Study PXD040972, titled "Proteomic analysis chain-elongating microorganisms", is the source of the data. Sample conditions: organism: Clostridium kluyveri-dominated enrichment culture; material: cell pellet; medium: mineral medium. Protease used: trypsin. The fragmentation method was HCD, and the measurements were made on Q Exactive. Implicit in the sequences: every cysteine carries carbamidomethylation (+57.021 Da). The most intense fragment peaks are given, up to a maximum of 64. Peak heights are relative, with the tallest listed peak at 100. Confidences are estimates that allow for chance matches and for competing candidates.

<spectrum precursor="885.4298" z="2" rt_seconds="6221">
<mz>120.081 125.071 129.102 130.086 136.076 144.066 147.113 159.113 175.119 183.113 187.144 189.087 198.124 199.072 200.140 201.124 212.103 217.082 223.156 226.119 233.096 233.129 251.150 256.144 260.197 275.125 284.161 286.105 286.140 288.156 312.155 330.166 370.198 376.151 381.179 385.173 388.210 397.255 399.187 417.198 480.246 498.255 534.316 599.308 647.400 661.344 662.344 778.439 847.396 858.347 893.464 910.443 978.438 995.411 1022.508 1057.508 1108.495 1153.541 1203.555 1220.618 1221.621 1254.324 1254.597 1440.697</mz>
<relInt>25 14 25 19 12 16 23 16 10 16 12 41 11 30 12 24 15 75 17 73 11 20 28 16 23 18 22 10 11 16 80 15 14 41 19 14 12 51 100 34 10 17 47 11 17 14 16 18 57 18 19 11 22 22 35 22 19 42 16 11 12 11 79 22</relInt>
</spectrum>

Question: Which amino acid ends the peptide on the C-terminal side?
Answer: That is lysine (K).

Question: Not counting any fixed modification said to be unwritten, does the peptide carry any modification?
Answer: No modification to report.

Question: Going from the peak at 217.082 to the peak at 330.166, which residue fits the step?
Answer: The difference is 113.084, which corresponds to leucine or isoleucine (L/I), residue mass 113.084.

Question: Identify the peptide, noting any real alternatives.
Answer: DTLSVTMEDMLHHIK (confident, 99%)

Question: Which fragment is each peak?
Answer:
ion	m/z
y1-H2O+	129.102
y1-NH3+	130.086
y1+	147.113
internal LS-H2O	183.113
a2+	189.087
b2-H2O+	199.072
internal LS	201.124
b2+	217.082
internal LH-CO	223.156
internal TM	233.096
internal LH	251.150
y2+	260.197
internal HH	275.125
internal SVT	288.156
b3-H2O+	312.155
b3+	330.166
internal LHH	388.210
y3+	397.255
b4-H2O+	399.187
b4+	417.198
b5-H2O+	498.255
y4+	534.316
b6-H2O+	599.308
y5+	647.400
y6+	778.439
y7+	893.464
y8+	1022.508
y9+	1153.541
y10+	1254.597
y12+	1440.697

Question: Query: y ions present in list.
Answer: y1, y2, y3, y4, y5, y6, y7, y8, y9, y10 and y12.

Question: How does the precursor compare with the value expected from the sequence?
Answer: Calc. m/z 885.4317, error -2.1 ppm.

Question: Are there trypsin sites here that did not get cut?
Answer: None present.